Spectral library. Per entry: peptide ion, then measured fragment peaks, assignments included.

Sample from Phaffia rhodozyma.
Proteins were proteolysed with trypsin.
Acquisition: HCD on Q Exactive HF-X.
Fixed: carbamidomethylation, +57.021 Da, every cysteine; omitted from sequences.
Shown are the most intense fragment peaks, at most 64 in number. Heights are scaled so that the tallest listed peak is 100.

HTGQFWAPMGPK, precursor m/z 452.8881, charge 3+
110.072 : 12 Imm-H / 117.066 : 10 / 120.081 : 53 Imm-F / 129.102 : 30 y1-H2O /
130.065 : 35 / 136.076 : 7 / 141.102 : 20 / 145.061 : 12 /
147.113 : 6 y1 / 158.060 : 9 / 159.092 : 60 Imm-W / 174.185 : 15 /
175.087 : 70 / 175.119 : 4 / 186.124 : 12 / 187.086 : 10 /
207.112 : 6 / 221.092 : 100 / 223.108 : 6 / 226.155 : 5 y2-H2O /
232.140 : 29 / 239.113 : 12 b2 / 244.165 : 11 y2 / 265.144 : 7 y5++ /
287.175 : 10 / 292.129 : 10 / 301.187 : 25 y3 / 313.162 : 5 /
314.182 : 5 / 322.249 : 7 / 347.167 : 8 / 358.067 : 5 /
365.177 : 4 / 420.261 : 6 / 421.212 : 8 / 421.262 : 6 /
424.193 : 23 b4 / 432.227 : 10 y4 / 434.721 : 7 / 435.332 : 55 /
448.255 : 18 / 449.258 : 22 / 476.210 : 11 / 529.280 : 48 y5 /
539.304 : 5 / 543.268 : 11 a5 / 553.251 : 5 b5-H2O / 571.262 : 24 b5 /
583.325 : 5 / 584.327 : 11 / 589.293 : 18 / 590.297 : 23 /
600.317 : 30 y6 / 611.318 : 17 / 612.321 : 35 / 655.361 : 11 /
682.357 : 10 / 683.359 : 33 / 700.328 : 6 / 701.325 : 8 /
717.352 : 6 / 718.355 : 19 / 759.389 : 24 / 786.395 : 7 y7
Reliability: 99%

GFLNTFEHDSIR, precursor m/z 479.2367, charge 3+
120.081 : 65 Imm-F / 129.066 : 6 / 129.102 : 10 / 133.086 : 7 /
136.075 : 7 / 147.076 : 12 / 153.054 : 6 / 157.133 : 7 /
159.091 : 5 / 173.128 : 10 / 175.071 : 19 / 175.119 : 20 y1 /
177.102 : 71 a2 / 183.112 : 5 / 185.128 : 7 / 188.102 : 6 /
200.103 : 6 / 201.123 : 13 / 205.097 : 18 b2 / 216.097 : 6 /
217.058 : 11 / 221.128 : 6 / 228.134 : 10 / 233.165 : 5 /
242.149 : 8 / 246.155 : 14 / 256.898 : 6 / 270.144 : 39 /
279.170 : 17 / 288.155 : 17 / 291.689 : 10 / 313.186 : 7 /
314.164 : 6 y5++ / 317.066 : 10 / 359.191 : 8 / 359.239 : 20 /
375.234 : 13 y3 / 452.218 : 11 y7++ / 472.323 : 35 / 490.259 : 9 y4 /
493.738 : 8 y8-H2O++ / 496.834 : 21 / 502.742 : 17 y8++ / 551.252 : 11 y9-NH3++ /
559.766 : 12 y9++ / 565.247 : 5 / 583.354 : 6 / 600.382 : 66 /
607.793 : 6 y10-NH3++ / 616.305 : 10 y10++ / 627.321 : 21 y5 / 654.390 : 8 /
671.419 : 100 / 713.503 : 6 / 714.027 : 5 / 728.464 : 7 /
756.361 : 21 y6 / 784.503 : 30 / 901.844 : 6 / 903.430 : 12 y7 /
904.085 : 6 / 1004.478 : 8 y8 / 1177.697 : 6 / 1181.031 : 6
Reliability: 99%

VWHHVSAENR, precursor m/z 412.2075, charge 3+
110.072 : 69 Imm-H / 120.081 : 12 / 127.087 : 67 / 129.102 : 36 /
130.065 : 8 / 130.086 : 11 / 132.081 : 8 / 136.076 : 11 /
141.102 : 22 / 147.113 : 18 / 155.081 : 7 / 159.076 : 9 SA internal /
159.092 : 30 Imm-W / 159.113 : 10 / 166.061 : 11 / 167.118 : 10 /
175.119 : 27 y1 / 187.087 : 22 / 195.088 : 8 / 209.103 : 18 /
209.139 : 19 HV-CO internal / 214.118 : 16 / 216.134 : 8 / 224.118 : 14 /
225.170 : 9 / 226.119 : 11 / 228.171 : 11 / 234.144 : 13 /
237.134 : 17 HV internal / 241.165 : 8 / 247.130 : 11 HH-CO internal / 252.134 : 19 /
258.099 : 19 / 258.160 : 24 a2 / 269.160 : 13 / 272.134 : 9 y2-NH3 /
275.125 : 41 HH internal / 286.155 : 7 b2 / 289.162 : 44 y2 / 296.151 : 10 WH-CO internal /
307.118 : 15 / 316.176 : 10 / 321.177 : 9 / 324.145 : 69 WH internal /
356.182 : 16 / 406.704 : 45 y7++ / 418.205 : 13 y3 / 423.213 : 18 b3 /
461.202 : 18 WHH internal / 466.227 : 7 y8-H2O++ / 475.233 : 61 y8++ / 489.241 : 24 y4 /
532.279 : 13 / 537.267 : 25 / 550.753 : 8 / 555.277 : 46 /
559.760 : 13 y9-NH3++ / 560.266 : 20 / 568.274 : 14 y9++ / 576.273 : 100 y5 /
591.291 : 10 / 675.342 : 95 y6 / 692.338 : 9 / 812.401 : 95 y7
Reliability: 99%

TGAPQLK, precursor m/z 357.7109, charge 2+
110.072 : 5 / 115.050 : 2 / 116.070 : 2 / 120.081 : 2 /
129.102 : 10 y1-H2O / 130.086 : 6 y1-NH3 / 131.082 : 3 a2 / 141.065 : 1 b2-H2O /
141.102 : 2 / 143.081 : 2 / 143.118 : 2 / 147.113 : 13 y1 /
159.076 : 13 b2 / 171.077 : 4 / 175.119 : 7 / 183.149 : 8 /
185.091 : 2 / 187.108 : 6 / 211.144 : 7 / 213.184 : 1 /
226.118 : 6 / 226.154 : 2 / 228.097 : 2 / 229.155 : 4 /
230.113 : 2 b3 / 240.134 : 1 / 244.128 : 2 / 244.166 : 6 /
249.184 : 1 / 250.188 : 4 / 260.123 : 2 / 260.197 : 7 y2 /
268.978 : 3 / 268.996 : 4 / 270.975 : 13 / 285.010 : 26 /
287.007 : 100 / 288.006 : 19 / 292.679 : 6 / 295.641 : 2 /
297.155 : 2 / 303.020 : 5 / 305.017 : 19 / 320.698 : 2 /
321.190 : 21 / 324.986 : 3 / 339.202 : 3 / 341.016 : 4 /
341.038 : 2 / 342.997 : 7 / 345.224 : 7 / 349.209 : 11 /
349.233 : 2 / 349.702 : 3 / 375.078 : 14 / 403.229 : 1 /
440.261 : 4 / 485.248 : 3 / 485.308 : 12 y4 / 556.346 : 4 y5 /
584.352 : 5 / 586.392 : 1 / 612.346 : 3 / 613.366 : 8 y6
Reliability: 99%

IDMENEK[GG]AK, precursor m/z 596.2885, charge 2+
110.072 : 5 / 120.081 : 6 / 129.102 : 13 y1-H2O / 144.512 : 5 /
147.113 : 5 y1 / 160.213 : 5 / 167.055 : 6 / 171.076 : 14 /
173.081 : 8 / 175.119 : 7 / 178.500 : 6 / 183.112 : 7 /
201.123 : 10 a2 / 217.107 : 17 / 218.150 : 7 y2 / 225.849 : 6 /
229.118 : 19 b2 / 233.095 : 6 / 239.094 : 5 / 251.139 : 71 /
256.963 : 5 / 256.978 : 5 / 279.134 : 34 / 285.009 : 5 /
286.011 : 7 / 295.030 : 5 / 295.108 : 6 / 299.062 : 5 /
318.129 : 100 / 342.165 : 5 / 345.155 : 8 / 355.069 : 11 /
356.070 : 17 / 357.067 : 13 / 358.068 : 17 / 389.180 : 12 /
401.112 : 5 / 460.287 : 9 y3 / 475.003 : 5 / 477.415 : 5 /
477.568 : 5 / 577.602 : 5 / 579.113 : 6 / 579.325 : 5 /
589.329 : 5 y4 / 703.372 : 19 y5 / 713.195 : 8 / 713.481 : 6 /
715.058 : 6 / 832.415 : 17 y6 / 902.512 : 5 / 902.822 : 5 /
903.214 : 5 / 904.340 : 6 / 904.751 : 7 / 905.058 : 6 /
905.157 : 5 / 905.476 : 6 / 963.459 : 17 y7 / 1078.484 : 17 y8 /
1178.580 : 5 / 1179.026 : 7 / 1181.909 : 5 / 1182.372 : 8
Reliability: 99%